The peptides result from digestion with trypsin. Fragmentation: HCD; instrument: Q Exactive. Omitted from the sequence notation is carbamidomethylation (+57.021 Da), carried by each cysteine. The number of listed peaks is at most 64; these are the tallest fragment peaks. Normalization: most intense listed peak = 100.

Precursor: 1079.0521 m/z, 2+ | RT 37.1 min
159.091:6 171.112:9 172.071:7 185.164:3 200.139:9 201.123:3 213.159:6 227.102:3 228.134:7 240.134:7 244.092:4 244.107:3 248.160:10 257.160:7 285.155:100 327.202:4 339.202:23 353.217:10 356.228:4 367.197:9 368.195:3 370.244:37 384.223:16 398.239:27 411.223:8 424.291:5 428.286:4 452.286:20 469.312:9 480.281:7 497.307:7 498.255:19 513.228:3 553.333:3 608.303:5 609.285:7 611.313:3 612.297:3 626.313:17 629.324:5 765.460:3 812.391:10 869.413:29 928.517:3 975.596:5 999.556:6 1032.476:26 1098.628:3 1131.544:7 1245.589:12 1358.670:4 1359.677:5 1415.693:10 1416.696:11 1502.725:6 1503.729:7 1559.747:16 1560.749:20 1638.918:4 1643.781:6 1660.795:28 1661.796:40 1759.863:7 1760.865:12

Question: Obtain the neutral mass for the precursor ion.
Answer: 2156.090 Da, found by subtracting 1.00728 from the m/z and multiplying the difference by 2.

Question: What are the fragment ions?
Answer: 159.091 -> W immonium | 171.112 -> b2 | 172.071 -> int(GN) | 185.164 -> int(LV-CO) | 200.139 -> int(NL-CO) | 201.123 -> int(VT) | 213.159 -> int(LV) | 228.134 -> int(NL) | 244.107 -> int(GW) | 248.160 -> y2 | 257.160 -> a3 | 285.155 -> b3 | 327.202 -> int(NLV) | 370.244 -> a4 | 384.223 -> int(GNLV) | 398.239 -> b4 | 411.223 -> y3 | 469.312 -> a5 | 480.281 -> b5-NH3 | 497.307 -> b5 | 498.255 -> y4 | 608.303 -> y5-H2O | 609.285 -> y5-NH3 | 626.313 -> y5 | 812.391 -> y6 | 869.413 -> y7 | 1032.476 -> y8 | 1131.544 -> y9 | 1245.589 -> y10 | 1358.670 -> y11 | 1359.677 -> y11 M+1 | 1415.693 -> y12 | 1416.696 -> y12 M+1 | 1502.725 -> y13 | 1503.729 -> y13 M+1 | 1559.747 -> y14 | 1560.749 -> y14 M+1 | 1643.781 -> y15-NH3 | 1660.795 -> y15 | 1661.796 -> y15 M+1 | 1759.863 -> y16 | 1760.865 -> y16 M+1

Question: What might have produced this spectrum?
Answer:
1. LGNLVTGSGLNVYGWQSYTK - 0.99

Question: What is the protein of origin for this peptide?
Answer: Flagellar hook protein FlgE (Cthe_0474, A3DCN3, Acetivibrio thermocellus), residues 127 to 146.